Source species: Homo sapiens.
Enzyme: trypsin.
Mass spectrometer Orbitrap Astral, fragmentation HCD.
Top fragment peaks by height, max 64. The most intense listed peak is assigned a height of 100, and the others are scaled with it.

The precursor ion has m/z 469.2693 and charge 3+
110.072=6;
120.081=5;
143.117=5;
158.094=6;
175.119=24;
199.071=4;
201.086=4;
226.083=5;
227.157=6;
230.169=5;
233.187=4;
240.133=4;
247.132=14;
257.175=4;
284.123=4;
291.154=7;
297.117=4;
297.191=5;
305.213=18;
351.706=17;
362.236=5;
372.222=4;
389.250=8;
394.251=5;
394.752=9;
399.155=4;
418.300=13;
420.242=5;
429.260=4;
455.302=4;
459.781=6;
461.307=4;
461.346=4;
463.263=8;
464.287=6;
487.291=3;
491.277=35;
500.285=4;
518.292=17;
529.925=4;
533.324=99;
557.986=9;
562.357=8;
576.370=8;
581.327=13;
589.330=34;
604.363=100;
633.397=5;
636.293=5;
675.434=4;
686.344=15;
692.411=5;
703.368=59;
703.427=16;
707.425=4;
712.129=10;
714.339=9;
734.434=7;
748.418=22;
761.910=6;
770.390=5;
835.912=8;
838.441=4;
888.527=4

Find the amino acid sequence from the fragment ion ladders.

Neutral precursor mass: 1404.786 Da, from m/z 469.2693 at charge 3+.

Take water plus a proton (19.018) as the start and read the y series from the C-terminus:
y1 175.119: +156.101 = R
y3 389.250: +214.131 = maybe L/I + T; order not shown
y4 518.292: +129.042 = E
y5 589.330: +71.038 = A
y6 703.368: +114.038 = N
The whole peptide (MH+) lies 702.43 above the last y ion, matching a gap, not read here

The b-ion series, read from the N-terminus, with a start of 1.007 (one proton):
b1 418.300: +417.293 = L/I with the terminal +304.21
b2 533.324: +115.024 = D
b3 604.363: +71.039 = A
b4 703.427: +99.064 = V

What the steps support is [TMTpro]-LDAVNAE<gap 214.131>R; they leave the rest open. L stands for leucine or isoleucine, which have the same mass.

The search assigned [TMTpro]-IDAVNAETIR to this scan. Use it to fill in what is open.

The gap of 214.131 is TI, calculated 214.132.
Calculated mass 1404.790 Da; observed 1404.786 Da.

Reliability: 99%
Peak labels: 158.094 (y1-NH3) | 175.119 (y1) | 201.086 (int(AE)) | 305.213 (intact tag) | 372.222 (y3-NH3) | 389.250 (y3) | 418.300 (b1) | 463.263 (prec-H2O+++) | 500.285 (y4-H2O) | 518.292 (y4) | 533.324 (b2) | 576.370 (a3) | 589.330 (y5) | 604.363 (b3) | 675.434 (a4) | 686.344 (y6-NH3) | 703.368 (y6) | 703.427 (b4)